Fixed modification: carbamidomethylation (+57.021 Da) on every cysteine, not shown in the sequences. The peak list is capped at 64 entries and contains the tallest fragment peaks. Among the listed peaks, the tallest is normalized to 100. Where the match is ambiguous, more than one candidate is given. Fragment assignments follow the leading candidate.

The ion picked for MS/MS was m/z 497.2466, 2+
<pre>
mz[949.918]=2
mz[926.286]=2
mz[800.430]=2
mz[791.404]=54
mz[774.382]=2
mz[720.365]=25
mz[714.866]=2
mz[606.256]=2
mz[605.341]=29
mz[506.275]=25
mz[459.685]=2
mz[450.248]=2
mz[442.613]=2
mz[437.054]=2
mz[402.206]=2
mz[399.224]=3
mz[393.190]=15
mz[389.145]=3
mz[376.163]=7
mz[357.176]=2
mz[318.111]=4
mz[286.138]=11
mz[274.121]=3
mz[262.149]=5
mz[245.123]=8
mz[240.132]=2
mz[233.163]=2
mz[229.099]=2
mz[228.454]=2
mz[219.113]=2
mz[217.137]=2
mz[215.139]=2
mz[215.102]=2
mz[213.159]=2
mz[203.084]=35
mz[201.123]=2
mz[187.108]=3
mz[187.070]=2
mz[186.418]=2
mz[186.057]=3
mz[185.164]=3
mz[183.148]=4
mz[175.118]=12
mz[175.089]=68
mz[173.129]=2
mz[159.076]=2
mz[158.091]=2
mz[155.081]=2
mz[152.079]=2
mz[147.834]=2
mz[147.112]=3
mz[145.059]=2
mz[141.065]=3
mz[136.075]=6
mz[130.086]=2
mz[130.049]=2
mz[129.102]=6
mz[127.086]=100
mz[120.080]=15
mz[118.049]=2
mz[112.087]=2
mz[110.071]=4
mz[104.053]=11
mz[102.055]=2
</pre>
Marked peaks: 175.118 y1 +R | 262.149 y2 +S | 393.190 y3 +M | 506.275 y4 +I | 605.341 y5 +V | 720.365 y6 +D | 791.404 y7 +A | 203.084 b2 +AM | 274.121 b3 +A | 389.145 b4 +D | 158.091 y1-NH3 | 245.123 y2-NH3 | 376.163 y3-NH3 | 774.382 y7-NH3 | 175.089 a2 | 159.076 internal AD-CO | 185.164 internal VI-CO | 187.070 internal AD | 187.108 internal DV-CO | 213.159 internal VI | 215.102 internal DV | 286.138 internal ADV | 318.111 internal MAD | 399.224 internal ADVI | 104.053 imm. M | 112.087 imm. R-NH3
Candidate sequences:
1. AMADVIMSR [99%]
Formula: C40H72N12O13S2 | Error: +0.3 ppm | Bonds covered: 7 of 8 | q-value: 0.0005

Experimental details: The protease here was trypsin. Spectra from Q Exactive, fragmentation method HCD.